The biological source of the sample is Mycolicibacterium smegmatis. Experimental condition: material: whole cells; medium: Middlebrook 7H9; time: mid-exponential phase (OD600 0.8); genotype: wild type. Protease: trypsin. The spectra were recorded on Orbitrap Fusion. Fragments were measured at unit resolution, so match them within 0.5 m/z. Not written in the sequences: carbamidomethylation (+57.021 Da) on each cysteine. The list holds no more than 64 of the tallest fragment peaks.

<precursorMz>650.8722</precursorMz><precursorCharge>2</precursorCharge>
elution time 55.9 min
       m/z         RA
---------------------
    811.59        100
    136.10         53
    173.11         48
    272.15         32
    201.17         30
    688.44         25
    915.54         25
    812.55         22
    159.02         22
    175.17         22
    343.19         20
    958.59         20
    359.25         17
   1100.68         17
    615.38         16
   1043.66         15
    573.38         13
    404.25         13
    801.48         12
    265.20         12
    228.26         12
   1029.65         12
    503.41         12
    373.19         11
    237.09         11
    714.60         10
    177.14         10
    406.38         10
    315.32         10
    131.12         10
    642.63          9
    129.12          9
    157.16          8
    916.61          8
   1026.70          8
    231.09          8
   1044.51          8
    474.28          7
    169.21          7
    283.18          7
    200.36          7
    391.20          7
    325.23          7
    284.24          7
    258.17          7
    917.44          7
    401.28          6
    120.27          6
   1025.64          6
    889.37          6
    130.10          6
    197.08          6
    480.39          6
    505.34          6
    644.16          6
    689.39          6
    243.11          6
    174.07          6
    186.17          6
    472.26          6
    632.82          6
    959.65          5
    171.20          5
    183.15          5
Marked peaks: 811.59 y8 | 173.11 a2 | 272.15 b3 | 201.17 b2 | 812.55 y8 iso1 | 175.17 y1 | 343.19 b4 | 958.59 y9 | 1100.68 y11 | 615.38 y6 | 1029.65 y10 | 714.60 y7 | 406.38 y8²⁺ | 315.32 a4 | 157.16 y1-H2O | 325.23 b4-H2O | 472.26 b5-H2O | 959.65 y9 iso1 | 183.15 b2-H2O
Best candidate: TVAAFPVAAAQVR [99%]
PTMs: none
Chemical formula: C59H97N17O16
Share of listed intensity explained: 46%
Backbone bonds with an ion: 7 of 12
From protein: Prephenate dehydratase (pheA, A0R643)
Residues: 111-123
Species: Mycolicibacterium smegmatis
Residues whose order the peaks leave open: T1-V2, A8-V12